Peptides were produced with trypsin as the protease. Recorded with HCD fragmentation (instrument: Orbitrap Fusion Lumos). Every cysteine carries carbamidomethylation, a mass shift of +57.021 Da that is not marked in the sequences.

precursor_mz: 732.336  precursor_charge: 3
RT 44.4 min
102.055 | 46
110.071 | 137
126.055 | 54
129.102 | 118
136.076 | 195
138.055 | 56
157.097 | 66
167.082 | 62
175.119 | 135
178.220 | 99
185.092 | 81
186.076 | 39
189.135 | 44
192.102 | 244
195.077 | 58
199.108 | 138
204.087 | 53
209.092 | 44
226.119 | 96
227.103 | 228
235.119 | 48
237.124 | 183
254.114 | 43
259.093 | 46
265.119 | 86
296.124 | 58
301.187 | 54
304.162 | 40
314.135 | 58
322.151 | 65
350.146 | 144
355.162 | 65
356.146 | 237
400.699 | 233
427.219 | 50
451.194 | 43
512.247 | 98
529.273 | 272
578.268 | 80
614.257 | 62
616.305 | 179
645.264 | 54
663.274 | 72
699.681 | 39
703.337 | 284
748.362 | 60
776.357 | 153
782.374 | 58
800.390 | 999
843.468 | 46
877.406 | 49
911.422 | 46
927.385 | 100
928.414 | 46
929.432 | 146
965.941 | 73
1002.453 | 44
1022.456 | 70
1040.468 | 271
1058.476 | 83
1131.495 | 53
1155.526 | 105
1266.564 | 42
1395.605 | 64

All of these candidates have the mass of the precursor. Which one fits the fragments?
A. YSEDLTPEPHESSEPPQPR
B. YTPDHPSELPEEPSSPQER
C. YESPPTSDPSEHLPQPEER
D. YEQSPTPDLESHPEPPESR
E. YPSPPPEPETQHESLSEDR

Choice B (YTPDHPSELPEEPSSPQER).

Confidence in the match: secure, 99%
What each peak is:
800.390,y7
703.337,y6
529.273,y4
1040.468,b9
356.146,internal-PEE
400.699,y7 2+
227.103,internal-PE
136.076,imm(Y)
237.124,a2
616.305,y5
929.432,y8
350.146,internal-PDH
199.108,internal-TP
110.071,imm(H)
175.119,y1
1155.526,y10
927.385,b8
512.247,y4-NH3
226.119,internal-PQ
265.119,b2
1058.476,y9
185.092,internal-PS
578.268,y10 2+
965.941,y17 2+
663.274,internal-PDHPSE
1022.456,b9-H2O
157.097,internal-PS-CO
322.151,internal-HPS
355.162,internal-PQE
1395.605,b12
167.082,internal-PS-H2O
614.257,b5
314.135,internal-TPD
782.374,y7-H2O
296.124,internal-TPD-H2O
427.219,internal-PSEL
235.119,internal-HP
102.055,imm(E)
259.093,internal-EE
911.422,y8-H2O
209.092,internal-PE-H2O
451.194,internal-TPDH
1266.564,b11
304.162,y2